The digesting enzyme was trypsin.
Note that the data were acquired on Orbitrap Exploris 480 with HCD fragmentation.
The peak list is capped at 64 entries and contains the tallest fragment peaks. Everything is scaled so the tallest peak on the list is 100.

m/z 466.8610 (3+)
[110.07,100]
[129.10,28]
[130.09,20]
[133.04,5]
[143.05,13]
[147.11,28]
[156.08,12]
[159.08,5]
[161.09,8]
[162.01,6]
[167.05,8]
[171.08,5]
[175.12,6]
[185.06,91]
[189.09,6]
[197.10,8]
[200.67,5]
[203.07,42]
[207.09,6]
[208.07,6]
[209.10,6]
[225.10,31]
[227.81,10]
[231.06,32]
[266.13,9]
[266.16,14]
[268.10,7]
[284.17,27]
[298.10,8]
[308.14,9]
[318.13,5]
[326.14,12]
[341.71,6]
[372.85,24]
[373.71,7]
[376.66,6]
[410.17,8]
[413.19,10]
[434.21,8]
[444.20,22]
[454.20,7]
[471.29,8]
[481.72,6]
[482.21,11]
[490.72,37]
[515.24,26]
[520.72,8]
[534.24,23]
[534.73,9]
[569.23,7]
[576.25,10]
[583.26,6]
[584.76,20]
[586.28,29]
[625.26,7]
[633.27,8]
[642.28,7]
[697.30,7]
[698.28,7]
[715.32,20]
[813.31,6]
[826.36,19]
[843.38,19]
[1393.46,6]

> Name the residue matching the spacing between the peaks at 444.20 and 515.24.
The observed gap, 71.04, agrees with the residue mass of alanine (A), 71.04.

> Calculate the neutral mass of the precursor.
That works out to 1397.561 Da: (m/z − 1.00728) × 3.

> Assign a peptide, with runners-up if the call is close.
DDTSHQEAAC[Carbamidomethyl]HK - 0.99

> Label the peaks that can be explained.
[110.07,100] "imm. H"
[129.10,28] "y1-H2O+"
[130.09,20] "y1-NH3+"
[133.04,5] "imm. C(cam)"
[143.05,13] "n/a"
[147.11,28] "y1+"
[156.08,12] "n/a"
[159.08,5] "n/a"
[161.09,8] "internal TS-CO"
[162.01,6] "n/a"
[167.05,8] "n/a"
[171.08,5] "internal TS-H2O"
[175.12,6] "n/a"
[185.06,91] "n/a"
[189.09,6] "internal TS"
[197.10,8] "internal SH-CO"
[200.67,5] "n/a"
[203.07,42] "a2+"
[207.09,6] "internal SH-H2O"
[208.07,6] "n/a"
[209.10,6] "n/a"
[225.10,31] "internal SH"
[227.81,10] "n/a"
[231.06,32] "b2+"
[266.13,9] "internal HQ"
[266.16,14] "y2-H2O+"
[268.10,7] "n/a"
[284.17,27] "y2+"
[298.10,8] "internal C[Carbamidomethyl]H"
[308.14,9] "internal TSH-H2O"
[318.13,5] "n/a"
[326.14,12] "internal TSH"
[341.71,6] "n/a"
[372.85,24] "n/a"
[373.71,7] "n/a"
[376.66,6] "n/a"
[410.17,8] "n/a"
[413.19,10] "y7-H2O++"
[434.21,8] "n/a"
[444.20,22] "y3+"
[454.20,7] "internal TSHQ"
[471.29,8] "n/a"
[481.72,6] "y8-H2O++"
[482.21,11] "y8-NH3++"
[490.72,37] "y8++"
[515.24,26] "y4+"
[520.72,8] "n/a"
[534.24,23] "y9++"
[534.73,9] "n/a"
[569.23,7] "n/a"
[576.25,10] "y10-NH3++"
[583.26,6] "n/a"
[584.76,20] "y10++"
[586.28,29] "y5+"
[625.26,7] "n/a"
[633.27,8] "y11-H2O++"
[642.28,7] "y11++"
[697.30,7] "y6-H2O+"
[698.28,7] "n/a"
[715.32,20] "y6+"
[813.31,6] "b7+"
[826.36,19] "y7-NH3+"
[843.38,19] "y7+"
[1393.46,6] "n/a"